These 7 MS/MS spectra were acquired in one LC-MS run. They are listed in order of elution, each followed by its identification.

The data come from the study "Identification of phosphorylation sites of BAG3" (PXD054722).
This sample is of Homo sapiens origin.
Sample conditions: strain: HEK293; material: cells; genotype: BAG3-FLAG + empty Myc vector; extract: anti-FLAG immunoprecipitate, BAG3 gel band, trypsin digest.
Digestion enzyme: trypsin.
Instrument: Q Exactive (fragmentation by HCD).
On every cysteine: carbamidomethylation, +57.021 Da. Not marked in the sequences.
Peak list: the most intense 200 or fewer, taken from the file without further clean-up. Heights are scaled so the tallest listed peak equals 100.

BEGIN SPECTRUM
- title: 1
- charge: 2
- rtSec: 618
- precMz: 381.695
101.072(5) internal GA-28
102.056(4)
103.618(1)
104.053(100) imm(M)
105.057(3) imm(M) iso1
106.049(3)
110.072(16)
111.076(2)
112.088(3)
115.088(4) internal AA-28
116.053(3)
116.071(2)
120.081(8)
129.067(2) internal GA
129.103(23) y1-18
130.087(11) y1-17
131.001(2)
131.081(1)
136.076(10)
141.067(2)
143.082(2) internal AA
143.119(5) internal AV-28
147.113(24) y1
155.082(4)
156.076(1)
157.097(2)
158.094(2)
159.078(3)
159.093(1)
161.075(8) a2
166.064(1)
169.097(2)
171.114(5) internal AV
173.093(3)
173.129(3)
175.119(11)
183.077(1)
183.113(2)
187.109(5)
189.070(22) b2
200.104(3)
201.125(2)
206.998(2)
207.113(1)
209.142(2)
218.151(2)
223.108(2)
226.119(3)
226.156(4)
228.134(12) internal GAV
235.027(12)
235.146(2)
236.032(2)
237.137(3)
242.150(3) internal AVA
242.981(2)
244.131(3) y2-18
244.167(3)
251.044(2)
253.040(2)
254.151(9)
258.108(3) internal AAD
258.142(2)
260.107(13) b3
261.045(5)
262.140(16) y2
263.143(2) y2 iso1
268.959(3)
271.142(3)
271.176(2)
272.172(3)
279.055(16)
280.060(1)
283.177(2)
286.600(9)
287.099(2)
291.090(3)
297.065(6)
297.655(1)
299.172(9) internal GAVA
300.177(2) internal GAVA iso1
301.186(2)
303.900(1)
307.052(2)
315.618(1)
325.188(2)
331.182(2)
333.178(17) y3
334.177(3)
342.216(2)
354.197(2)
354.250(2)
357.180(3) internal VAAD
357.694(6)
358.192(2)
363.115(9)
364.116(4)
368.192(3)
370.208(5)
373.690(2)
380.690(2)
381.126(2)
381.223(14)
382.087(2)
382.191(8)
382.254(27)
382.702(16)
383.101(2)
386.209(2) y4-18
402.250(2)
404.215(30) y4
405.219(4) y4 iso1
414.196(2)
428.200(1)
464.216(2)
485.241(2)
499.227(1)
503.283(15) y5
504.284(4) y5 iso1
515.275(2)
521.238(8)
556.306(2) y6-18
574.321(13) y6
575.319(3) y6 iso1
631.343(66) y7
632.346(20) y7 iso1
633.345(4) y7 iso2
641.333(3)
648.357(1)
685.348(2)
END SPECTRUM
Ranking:
1) MGAVAADK (0.99)
Mods: none
Theoretical neutral mass: 761.3742 Da
Matched intensity: 56%
Backbone bonds with an ion: 7 of 7
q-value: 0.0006
Taxon: Homo sapiens
Measured neutral mass: 761.375 Da

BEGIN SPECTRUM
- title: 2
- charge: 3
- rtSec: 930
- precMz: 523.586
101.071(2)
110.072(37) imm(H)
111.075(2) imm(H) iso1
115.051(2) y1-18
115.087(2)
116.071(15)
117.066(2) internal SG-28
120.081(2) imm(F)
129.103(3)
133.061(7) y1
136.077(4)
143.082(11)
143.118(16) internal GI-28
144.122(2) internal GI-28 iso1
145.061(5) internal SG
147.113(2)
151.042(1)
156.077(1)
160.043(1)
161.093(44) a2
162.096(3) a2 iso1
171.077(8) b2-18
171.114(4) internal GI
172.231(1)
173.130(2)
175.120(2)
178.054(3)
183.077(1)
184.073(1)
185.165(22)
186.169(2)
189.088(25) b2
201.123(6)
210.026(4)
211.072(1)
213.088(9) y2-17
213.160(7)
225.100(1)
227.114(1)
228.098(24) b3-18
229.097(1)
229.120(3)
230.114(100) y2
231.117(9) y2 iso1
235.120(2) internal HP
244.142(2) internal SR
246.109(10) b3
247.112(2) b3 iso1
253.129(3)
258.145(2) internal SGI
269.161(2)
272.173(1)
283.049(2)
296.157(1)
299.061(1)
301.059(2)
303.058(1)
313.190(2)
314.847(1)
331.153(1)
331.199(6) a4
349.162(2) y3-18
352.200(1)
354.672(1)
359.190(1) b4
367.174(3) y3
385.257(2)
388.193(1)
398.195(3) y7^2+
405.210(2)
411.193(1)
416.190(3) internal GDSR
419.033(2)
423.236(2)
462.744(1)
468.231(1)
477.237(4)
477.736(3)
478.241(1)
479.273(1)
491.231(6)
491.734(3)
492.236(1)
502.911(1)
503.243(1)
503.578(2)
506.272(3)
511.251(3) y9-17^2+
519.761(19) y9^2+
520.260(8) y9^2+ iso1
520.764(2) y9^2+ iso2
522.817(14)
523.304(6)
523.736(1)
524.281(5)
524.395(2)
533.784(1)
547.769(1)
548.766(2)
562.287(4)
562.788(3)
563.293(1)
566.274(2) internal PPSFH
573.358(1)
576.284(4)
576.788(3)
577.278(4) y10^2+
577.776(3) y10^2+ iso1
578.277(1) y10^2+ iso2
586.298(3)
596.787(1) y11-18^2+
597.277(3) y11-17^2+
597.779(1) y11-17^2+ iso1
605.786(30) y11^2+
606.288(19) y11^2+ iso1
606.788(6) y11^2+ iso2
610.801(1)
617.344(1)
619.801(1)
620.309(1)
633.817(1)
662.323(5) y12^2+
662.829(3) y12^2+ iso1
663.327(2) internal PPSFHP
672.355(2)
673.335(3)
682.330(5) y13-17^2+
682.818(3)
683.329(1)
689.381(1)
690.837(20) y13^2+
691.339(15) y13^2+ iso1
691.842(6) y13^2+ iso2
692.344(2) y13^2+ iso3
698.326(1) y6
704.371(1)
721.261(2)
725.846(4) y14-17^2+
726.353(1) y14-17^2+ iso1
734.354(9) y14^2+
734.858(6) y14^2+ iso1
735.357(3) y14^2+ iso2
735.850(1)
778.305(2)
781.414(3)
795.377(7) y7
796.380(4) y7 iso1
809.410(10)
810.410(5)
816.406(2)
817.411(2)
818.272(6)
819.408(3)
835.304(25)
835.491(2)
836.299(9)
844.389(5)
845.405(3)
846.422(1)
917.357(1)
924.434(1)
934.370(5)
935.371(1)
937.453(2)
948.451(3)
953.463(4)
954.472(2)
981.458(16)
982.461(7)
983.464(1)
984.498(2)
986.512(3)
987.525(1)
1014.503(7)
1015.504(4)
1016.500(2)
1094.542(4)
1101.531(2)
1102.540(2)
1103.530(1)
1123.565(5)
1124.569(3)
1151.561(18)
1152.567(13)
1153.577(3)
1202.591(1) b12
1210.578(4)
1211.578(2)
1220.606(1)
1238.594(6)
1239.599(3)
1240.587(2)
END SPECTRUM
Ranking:
1) TSGIGDSRPPSFHPN (0.99)
Mods: none
Theoretical neutral mass: 1567.7379 Da
Matched intensity: 55%
Backbone bonds with an ion: 11 of 14
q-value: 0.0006
Taxon: Homo sapiens
Measured neutral mass: 1567.736 Da

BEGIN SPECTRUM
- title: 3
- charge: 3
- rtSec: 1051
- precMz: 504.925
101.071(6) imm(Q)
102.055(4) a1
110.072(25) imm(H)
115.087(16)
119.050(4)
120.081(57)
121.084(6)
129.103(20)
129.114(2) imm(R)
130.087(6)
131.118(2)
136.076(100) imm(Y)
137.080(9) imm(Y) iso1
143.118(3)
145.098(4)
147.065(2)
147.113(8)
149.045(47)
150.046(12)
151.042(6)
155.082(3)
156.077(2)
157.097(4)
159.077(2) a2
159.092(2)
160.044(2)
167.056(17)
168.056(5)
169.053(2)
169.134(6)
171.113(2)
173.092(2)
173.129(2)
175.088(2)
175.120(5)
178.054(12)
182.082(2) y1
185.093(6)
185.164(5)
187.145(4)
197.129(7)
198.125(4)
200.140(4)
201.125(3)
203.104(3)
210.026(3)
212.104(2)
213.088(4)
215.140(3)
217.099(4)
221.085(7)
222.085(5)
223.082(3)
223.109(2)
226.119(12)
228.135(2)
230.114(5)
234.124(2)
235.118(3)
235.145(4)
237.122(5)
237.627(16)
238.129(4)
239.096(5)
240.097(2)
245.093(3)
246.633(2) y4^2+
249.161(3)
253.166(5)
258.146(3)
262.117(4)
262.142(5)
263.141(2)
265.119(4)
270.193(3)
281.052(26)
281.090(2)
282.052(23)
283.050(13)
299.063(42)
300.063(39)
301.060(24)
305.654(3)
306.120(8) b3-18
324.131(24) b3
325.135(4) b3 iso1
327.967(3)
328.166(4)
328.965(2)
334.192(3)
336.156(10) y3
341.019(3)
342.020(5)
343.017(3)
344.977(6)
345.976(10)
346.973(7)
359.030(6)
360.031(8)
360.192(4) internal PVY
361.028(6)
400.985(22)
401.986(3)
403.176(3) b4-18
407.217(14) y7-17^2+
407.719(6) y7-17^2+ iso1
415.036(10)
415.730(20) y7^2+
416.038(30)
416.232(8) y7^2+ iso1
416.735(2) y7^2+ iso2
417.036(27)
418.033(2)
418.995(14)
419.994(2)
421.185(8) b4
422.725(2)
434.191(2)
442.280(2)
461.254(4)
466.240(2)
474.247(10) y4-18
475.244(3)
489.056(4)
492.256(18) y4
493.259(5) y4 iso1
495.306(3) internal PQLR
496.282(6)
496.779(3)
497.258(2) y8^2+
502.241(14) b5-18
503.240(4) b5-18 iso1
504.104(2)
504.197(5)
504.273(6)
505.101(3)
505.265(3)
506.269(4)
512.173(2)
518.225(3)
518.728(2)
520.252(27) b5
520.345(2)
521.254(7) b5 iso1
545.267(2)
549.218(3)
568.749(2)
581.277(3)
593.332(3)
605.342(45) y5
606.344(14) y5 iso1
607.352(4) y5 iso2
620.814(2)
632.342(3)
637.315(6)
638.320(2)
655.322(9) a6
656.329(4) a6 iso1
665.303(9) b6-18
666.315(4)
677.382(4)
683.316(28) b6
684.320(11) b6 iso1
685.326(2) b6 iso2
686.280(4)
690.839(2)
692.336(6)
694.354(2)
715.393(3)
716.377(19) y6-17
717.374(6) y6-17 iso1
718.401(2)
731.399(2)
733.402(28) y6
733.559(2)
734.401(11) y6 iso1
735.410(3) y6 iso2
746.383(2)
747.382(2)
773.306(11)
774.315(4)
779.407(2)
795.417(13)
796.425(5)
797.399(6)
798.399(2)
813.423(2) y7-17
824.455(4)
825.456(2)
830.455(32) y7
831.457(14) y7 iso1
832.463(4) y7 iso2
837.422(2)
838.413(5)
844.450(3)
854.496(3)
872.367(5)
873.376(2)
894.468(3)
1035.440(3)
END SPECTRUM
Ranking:
1) EGHPVYPQLRPGY (0.99)
Mods: none
Theoretical neutral mass: 1511.7521 Da
Matched intensity: 38%
Backbone bonds with an ion: 9 of 12
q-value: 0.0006
Taxon: Homo sapiens
Measured neutral mass: 1511.753 Da

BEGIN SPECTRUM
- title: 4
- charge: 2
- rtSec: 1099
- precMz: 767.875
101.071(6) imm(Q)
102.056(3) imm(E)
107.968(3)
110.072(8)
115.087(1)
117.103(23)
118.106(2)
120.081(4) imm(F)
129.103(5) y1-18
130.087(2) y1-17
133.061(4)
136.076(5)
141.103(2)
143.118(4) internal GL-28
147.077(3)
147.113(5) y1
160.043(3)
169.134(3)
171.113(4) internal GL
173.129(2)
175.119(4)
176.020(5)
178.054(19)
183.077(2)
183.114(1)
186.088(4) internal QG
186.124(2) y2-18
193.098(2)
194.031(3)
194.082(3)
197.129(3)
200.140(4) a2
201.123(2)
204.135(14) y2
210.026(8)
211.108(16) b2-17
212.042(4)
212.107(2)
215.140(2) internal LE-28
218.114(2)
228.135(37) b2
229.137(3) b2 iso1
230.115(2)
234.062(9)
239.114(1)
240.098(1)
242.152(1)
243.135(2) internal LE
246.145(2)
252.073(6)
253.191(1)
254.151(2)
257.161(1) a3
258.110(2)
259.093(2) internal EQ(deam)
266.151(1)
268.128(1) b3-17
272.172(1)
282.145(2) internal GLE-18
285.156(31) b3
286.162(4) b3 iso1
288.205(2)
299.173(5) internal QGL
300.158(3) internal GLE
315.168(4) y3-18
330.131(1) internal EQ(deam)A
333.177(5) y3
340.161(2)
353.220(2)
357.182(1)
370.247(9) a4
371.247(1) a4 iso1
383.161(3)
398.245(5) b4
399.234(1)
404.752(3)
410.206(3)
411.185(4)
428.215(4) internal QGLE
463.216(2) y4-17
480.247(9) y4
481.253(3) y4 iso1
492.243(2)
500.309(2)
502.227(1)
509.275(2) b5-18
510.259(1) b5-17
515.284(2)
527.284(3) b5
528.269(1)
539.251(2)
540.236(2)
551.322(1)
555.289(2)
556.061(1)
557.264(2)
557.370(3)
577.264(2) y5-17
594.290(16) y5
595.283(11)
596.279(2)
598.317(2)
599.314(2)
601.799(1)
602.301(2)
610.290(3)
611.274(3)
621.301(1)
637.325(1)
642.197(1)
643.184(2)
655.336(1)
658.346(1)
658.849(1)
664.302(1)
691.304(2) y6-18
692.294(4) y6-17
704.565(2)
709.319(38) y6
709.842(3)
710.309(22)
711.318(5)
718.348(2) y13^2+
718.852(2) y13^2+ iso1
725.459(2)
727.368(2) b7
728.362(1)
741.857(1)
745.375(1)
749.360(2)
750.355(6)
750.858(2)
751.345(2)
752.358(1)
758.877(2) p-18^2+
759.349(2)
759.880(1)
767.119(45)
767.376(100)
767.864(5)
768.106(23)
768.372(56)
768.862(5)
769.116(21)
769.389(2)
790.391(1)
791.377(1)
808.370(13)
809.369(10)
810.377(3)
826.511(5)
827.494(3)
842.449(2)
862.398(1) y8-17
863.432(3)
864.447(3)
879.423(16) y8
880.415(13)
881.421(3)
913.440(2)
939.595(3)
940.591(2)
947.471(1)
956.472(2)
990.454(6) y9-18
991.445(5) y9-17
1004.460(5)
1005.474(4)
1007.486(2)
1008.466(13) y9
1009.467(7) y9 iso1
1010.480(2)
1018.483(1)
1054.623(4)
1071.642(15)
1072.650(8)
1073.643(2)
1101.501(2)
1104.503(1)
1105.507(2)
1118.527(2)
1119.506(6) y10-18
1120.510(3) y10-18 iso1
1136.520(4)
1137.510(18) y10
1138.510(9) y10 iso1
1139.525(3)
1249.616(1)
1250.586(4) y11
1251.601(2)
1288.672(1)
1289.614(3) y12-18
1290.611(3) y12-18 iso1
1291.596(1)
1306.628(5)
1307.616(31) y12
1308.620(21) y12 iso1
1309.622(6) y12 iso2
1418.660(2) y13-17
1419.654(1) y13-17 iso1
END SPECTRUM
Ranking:
1) VQGLEQ(deam)AVDNFEGK (0.95)
Mods: deamidation on Q6
Theoretical neutral mass: 1533.7311 Da
Matched intensity: 39%
Backbone bonds with an ion: 13 of 13
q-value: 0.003
Taxon: Homo sapiens
Measured neutral mass: 1533.735 Da

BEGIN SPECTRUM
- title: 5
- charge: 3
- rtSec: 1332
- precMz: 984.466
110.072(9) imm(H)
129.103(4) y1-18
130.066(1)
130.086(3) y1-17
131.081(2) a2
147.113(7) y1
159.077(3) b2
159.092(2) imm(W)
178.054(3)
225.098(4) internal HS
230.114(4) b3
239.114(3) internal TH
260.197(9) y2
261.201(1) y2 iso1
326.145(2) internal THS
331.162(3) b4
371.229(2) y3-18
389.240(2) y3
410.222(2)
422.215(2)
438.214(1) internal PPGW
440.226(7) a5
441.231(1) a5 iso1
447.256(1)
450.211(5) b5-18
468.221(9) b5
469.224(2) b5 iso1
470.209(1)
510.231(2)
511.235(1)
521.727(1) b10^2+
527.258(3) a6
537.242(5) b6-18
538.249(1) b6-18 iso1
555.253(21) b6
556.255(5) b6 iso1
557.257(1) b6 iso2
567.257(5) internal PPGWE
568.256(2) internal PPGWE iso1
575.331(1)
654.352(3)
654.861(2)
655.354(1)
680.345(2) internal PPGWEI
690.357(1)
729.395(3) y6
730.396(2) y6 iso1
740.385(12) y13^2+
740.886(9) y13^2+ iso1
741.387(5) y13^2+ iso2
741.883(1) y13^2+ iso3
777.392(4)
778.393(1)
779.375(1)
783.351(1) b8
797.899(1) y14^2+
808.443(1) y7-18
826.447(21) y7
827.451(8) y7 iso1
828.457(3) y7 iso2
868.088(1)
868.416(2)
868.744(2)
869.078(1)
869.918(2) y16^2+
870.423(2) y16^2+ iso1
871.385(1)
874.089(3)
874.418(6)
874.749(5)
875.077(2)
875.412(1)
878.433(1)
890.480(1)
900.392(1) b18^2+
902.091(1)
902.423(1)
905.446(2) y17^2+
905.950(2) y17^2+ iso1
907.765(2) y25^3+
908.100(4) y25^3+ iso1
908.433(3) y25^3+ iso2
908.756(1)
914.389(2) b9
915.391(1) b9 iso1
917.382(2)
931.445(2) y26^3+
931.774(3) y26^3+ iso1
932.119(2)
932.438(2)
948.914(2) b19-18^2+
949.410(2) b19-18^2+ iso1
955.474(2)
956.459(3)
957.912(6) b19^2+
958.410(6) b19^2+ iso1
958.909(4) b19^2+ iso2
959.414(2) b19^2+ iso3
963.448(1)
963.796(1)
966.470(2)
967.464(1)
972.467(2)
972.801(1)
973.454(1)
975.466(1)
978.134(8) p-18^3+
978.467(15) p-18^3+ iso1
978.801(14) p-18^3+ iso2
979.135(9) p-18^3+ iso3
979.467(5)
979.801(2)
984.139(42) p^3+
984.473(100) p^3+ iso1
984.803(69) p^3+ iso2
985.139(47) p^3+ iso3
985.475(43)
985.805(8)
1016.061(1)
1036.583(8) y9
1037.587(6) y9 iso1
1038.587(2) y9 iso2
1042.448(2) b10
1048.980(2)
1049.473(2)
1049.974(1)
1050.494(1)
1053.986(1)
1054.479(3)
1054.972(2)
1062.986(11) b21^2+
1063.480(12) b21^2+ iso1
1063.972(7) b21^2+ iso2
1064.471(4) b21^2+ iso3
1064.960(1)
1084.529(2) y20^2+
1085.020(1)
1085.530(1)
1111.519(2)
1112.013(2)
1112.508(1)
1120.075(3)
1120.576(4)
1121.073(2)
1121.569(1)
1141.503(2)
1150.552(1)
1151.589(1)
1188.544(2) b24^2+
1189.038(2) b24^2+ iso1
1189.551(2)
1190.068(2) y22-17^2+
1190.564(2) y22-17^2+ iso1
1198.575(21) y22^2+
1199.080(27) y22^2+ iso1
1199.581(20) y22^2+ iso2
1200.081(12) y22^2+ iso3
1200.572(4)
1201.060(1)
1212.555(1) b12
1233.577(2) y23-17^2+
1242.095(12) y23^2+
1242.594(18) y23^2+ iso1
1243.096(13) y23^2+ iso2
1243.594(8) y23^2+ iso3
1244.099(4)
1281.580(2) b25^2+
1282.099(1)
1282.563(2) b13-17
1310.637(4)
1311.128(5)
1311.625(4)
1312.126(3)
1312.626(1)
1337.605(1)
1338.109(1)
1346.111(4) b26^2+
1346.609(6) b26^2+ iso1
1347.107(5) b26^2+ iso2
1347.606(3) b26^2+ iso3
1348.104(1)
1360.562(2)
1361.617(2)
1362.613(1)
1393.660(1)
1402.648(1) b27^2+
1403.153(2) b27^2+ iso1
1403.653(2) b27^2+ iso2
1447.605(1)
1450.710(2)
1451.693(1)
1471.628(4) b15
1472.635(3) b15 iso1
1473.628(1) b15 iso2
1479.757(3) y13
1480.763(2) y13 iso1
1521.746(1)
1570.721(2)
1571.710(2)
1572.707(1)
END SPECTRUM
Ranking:
1) SAATHSPMMQVASGN(deam)GDRDPLPPGWEIK selected as M+1 (0.90)
Mods: deamidation on N15
Theoretical neutral mass: 2949.3749 Da
Matched intensity: 78%
Backbone bonds with an ion: 20 of 27
Taxon: Homo sapiens
Measured neutral mass: 2950.376 Da (M+1 peak)

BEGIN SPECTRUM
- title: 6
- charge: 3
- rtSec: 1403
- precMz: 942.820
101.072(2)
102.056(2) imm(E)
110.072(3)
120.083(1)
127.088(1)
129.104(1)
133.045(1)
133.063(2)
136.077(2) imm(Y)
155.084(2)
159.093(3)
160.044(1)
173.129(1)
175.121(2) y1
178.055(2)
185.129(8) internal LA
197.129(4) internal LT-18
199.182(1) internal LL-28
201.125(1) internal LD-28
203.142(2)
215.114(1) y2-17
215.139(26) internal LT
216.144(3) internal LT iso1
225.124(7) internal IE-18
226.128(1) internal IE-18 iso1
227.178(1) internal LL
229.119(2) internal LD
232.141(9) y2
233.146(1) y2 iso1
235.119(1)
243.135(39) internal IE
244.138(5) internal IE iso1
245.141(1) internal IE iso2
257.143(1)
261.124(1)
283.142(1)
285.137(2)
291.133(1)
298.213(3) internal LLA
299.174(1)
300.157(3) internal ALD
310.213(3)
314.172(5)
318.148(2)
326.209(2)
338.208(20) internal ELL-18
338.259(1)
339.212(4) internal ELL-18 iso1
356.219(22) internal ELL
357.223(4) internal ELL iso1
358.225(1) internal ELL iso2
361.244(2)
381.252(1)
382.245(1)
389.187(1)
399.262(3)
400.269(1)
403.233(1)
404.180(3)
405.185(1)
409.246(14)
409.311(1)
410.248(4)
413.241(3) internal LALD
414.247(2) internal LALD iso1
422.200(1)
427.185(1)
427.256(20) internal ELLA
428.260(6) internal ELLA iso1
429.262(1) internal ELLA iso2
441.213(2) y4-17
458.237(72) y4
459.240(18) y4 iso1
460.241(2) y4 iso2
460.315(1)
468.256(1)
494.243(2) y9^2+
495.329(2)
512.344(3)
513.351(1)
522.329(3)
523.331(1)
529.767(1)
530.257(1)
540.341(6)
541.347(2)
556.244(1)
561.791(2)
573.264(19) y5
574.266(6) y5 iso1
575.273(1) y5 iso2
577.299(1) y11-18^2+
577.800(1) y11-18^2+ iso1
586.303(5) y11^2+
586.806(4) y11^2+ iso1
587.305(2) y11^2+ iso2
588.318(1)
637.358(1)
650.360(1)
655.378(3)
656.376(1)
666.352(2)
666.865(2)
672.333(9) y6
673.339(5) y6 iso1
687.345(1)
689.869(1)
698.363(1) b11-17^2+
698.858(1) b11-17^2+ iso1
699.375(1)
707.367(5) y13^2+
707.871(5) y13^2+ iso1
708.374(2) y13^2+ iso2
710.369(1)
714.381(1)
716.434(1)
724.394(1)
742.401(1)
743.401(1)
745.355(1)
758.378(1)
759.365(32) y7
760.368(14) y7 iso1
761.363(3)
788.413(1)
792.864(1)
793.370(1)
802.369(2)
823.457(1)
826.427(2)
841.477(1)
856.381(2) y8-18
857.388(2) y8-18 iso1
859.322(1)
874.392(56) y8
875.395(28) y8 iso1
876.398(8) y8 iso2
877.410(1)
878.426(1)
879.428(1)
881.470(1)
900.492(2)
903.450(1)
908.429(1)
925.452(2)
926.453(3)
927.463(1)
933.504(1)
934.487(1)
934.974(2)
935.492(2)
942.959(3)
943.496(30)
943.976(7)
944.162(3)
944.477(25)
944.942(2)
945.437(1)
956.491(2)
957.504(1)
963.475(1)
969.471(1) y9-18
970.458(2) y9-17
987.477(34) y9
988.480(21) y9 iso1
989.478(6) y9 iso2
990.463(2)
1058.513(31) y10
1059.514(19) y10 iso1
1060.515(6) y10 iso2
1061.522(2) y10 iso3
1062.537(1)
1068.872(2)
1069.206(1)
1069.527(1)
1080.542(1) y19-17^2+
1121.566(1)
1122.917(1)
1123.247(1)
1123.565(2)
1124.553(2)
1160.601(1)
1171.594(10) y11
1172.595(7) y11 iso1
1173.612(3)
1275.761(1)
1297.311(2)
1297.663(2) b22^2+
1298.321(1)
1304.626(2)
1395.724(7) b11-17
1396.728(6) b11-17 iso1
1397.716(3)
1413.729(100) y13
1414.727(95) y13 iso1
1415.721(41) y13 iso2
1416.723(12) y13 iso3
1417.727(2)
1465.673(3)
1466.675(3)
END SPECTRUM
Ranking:
1) KYLMIEEYLTKELLALDSVDPEGR selected as M+1 (0.90)
Mods: none
Theoretical neutral mass: 2824.4568 Da
Matched intensity: 77%
Backbone bonds with an ion: 11 of 23
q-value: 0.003
Taxon: Homo sapiens
Measured neutral mass: 2825.438 Da (M+1 peak)

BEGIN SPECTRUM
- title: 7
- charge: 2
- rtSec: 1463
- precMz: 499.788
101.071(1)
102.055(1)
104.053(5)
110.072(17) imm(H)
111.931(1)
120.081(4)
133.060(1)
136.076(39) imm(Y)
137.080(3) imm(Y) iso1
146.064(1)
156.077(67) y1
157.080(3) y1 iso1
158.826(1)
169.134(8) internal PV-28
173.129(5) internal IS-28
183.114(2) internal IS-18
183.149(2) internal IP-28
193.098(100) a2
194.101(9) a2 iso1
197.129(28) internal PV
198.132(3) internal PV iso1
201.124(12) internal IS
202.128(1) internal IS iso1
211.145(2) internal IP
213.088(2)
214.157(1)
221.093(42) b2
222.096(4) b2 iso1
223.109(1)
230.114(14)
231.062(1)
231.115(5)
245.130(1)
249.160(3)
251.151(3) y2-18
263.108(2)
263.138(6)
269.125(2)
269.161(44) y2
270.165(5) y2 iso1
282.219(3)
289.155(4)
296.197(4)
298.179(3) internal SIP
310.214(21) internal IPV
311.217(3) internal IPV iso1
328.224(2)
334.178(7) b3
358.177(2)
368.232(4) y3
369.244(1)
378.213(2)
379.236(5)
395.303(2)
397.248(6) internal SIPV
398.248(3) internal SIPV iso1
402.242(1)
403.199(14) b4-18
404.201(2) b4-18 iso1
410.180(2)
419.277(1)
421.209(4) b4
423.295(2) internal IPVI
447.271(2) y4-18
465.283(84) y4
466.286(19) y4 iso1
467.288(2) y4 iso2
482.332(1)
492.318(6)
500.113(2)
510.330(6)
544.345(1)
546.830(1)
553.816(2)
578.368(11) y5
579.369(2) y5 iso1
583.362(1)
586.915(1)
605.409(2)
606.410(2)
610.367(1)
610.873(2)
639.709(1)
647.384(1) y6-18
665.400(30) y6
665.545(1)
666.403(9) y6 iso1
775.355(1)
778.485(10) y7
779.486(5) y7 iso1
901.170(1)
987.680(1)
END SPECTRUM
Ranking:
1) GYISIPVIH (0.99)
Mods: none
Theoretical neutral mass: 997.5597 Da
Matched intensity: 84%
Backbone bonds with an ion: 7 of 8
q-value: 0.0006
Taxon: Homo sapiens
Measured neutral mass: 997.561 Da